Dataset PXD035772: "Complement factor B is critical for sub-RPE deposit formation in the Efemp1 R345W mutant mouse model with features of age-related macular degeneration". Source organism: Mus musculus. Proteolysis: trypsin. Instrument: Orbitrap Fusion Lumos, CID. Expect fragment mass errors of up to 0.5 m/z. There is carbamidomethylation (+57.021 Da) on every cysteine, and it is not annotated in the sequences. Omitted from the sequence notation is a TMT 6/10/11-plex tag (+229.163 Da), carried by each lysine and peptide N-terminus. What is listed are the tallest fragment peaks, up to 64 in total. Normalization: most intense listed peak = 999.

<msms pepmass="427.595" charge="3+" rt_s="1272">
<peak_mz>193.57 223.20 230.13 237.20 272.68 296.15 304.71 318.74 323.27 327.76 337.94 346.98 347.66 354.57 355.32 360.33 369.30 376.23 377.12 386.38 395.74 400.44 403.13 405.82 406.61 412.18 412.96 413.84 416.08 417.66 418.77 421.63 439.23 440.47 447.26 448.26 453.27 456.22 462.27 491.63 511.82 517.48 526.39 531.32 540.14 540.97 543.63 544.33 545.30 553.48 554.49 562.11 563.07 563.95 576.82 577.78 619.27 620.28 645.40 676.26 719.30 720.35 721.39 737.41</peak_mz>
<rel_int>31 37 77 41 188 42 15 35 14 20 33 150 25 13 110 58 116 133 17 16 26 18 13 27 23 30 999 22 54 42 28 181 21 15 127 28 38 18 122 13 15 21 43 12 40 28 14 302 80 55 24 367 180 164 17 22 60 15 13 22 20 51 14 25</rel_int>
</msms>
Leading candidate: RSYTPAK
Probability: 0.99
Lower-ranked matches: none found
Explained intensity: 29% | Cleavages seen: 3 of 6 | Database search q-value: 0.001 | Taxon: Mus musculus | Order not shown by the fragments: R1-T4
Fragment matches:
y3(2+) 272.68
b4(2+) 369.30
y1 376.23
y1+i 377.12
b5(2+) 417.66
precursor-H2O(3+) 421.63
y2 447.26
b6(2+) 453.27
y3 544.33
y3+i 545.30
b3-NH3 619.27
b3-NH3+i 620.28
b4 737.41